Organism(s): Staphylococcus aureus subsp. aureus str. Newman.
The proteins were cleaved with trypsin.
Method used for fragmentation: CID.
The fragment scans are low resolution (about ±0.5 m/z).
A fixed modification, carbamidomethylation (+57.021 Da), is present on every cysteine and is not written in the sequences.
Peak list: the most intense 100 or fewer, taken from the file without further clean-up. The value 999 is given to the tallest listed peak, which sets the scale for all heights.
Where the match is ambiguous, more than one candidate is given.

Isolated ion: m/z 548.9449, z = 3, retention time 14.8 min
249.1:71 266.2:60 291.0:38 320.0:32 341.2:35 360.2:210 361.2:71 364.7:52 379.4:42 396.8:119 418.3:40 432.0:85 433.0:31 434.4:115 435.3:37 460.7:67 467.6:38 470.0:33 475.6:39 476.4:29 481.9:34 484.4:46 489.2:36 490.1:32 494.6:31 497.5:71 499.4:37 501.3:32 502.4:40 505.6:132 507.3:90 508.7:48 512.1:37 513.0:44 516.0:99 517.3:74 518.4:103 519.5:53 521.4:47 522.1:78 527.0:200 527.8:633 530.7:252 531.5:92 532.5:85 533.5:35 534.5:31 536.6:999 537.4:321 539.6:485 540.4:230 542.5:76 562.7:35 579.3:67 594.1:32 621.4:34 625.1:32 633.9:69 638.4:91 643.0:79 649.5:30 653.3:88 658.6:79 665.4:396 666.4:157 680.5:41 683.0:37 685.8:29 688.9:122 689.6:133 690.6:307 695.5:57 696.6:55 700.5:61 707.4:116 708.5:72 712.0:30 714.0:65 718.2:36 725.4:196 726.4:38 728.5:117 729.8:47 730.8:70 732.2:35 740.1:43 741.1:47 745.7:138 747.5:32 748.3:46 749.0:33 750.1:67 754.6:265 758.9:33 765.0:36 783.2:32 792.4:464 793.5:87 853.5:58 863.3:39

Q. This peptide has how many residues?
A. Number of residues: 15.

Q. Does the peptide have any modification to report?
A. Yes. What should be reported: oxidation on M10.

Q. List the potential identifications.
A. HQLQMSKPSM(+15.99)SAGVK
Confidence: 0.99

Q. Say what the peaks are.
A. b2 = 266.2; y8^2 = 396.8; b4 = 507.3; b5 = 638.4; y13^2 = 690.6; b6-H2O = 707.4; b6 = 725.4; b6 M+1 = 726.4; y14^2 = 754.6; y8 = 792.4; y8 M+1 = 793.5; b7 = 853.5

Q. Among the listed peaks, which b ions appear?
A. b2, b4, b5, b6 and b7.